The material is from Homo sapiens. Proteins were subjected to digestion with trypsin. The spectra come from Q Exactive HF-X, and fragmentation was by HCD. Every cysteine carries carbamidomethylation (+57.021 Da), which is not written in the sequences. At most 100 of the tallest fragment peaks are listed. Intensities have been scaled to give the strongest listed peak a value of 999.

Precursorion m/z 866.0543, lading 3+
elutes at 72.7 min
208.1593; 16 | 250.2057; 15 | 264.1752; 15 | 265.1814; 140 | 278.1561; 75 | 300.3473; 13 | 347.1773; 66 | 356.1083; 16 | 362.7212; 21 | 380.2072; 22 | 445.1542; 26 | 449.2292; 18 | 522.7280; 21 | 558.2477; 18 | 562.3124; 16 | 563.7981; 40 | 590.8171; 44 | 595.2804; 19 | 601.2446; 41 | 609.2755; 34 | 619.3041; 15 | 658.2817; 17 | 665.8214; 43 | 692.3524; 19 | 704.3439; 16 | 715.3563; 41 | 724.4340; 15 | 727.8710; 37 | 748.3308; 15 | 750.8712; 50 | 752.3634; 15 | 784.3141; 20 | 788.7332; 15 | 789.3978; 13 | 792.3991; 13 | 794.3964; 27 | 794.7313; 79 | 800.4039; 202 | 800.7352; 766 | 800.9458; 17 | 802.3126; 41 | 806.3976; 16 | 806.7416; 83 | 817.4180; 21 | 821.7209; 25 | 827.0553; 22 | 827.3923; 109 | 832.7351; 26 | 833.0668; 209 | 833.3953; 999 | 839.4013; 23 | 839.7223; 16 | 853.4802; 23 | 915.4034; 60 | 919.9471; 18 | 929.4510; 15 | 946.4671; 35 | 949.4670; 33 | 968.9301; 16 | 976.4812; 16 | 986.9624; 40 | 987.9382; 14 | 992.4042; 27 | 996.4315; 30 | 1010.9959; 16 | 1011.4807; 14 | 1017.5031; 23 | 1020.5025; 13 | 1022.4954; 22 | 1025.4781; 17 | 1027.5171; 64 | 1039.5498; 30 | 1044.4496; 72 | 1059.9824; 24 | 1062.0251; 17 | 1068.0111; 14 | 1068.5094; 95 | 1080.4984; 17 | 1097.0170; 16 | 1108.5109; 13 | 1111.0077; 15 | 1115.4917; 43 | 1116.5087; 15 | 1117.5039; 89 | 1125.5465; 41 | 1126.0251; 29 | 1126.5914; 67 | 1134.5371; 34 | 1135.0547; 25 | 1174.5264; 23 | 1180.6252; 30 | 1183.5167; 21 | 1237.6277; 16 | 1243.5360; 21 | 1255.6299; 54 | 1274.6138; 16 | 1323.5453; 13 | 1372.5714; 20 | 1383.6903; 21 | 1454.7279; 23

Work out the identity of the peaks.
208.1593: y2 | 265.1814: y3 | 380.2072: y4 | 278.1561: b2 | 445.1542: b3 | 601.2446: b5 | 802.3126: b8 | 915.4034: b9 | 1044.4496: b10 | 522.7280: b10++ | 1115.4917: b11 | 558.2477: b11++ | 1243.5360: b12 | 1372.5714: b13 | 968.9301: b17++ | 1025.4781: b18++ | 449.2292: y5-H3PO4 | 562.3124: y6-H3PO4 | 724.4340: y7-H3PO4 | 362.7212: y7-H3PO4++ | 853.4802: y8-H3PO4 | 1039.5498: y9-H3PO4 | 1126.5914: y10-H3PO4 | 563.7981: y10-H3PO4++ | 1255.6299: y11-H3PO4 | 1383.6903: y12-H3PO4 | 692.3524: y12-H3PO4++ | 1454.7279: y13-H3PO4 | 727.8710: y13-H3PO4++ | 792.3991: y14-H3PO4++ | 949.4670: y18-H3PO4++ | 1027.5171: y20-H3PO4++ | 1111.0077: y21-H3PO4++ | 347.1773: b3-H3PO4 | 704.3439: b8-H3PO4 | 784.3141: b8-H2O | 817.4180: b9-H3PO4 | 946.4671: b10-H3PO4 | 1017.5031: b11-H3PO4 | 1274.6138: b13-H3PO4 | 919.9471: b17-H3PO4++ | 976.4812: b18-H3PO4++ | 1059.9824: b19-H3PO4++ | 1117.5039: b20-H3PO4++ | 1174.5264: b22-H3PO4++ | 833.3953: precursor-H3PO4+++

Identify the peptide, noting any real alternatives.
- R[+6.0201]DS[+79.9663]GVGSGLEAQESWER[+6.0201]LS[+79.9663]DGGK[+4.0251] (almost certain, 99%)

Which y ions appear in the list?
y2, y3 and y4.

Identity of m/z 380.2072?
m/z 380.2072 = y4; the last 4 residues (DGGK), charge 1+.

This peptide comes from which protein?
Sterol regulatory element-binding protein cleavage-activating protein (SCAP, Q12770), residues 820 to 842.

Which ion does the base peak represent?
The ion observed at m/z 833.3953 is precursor-H3PO4+++. It represents the whole peptide after loss of phosphoric acid.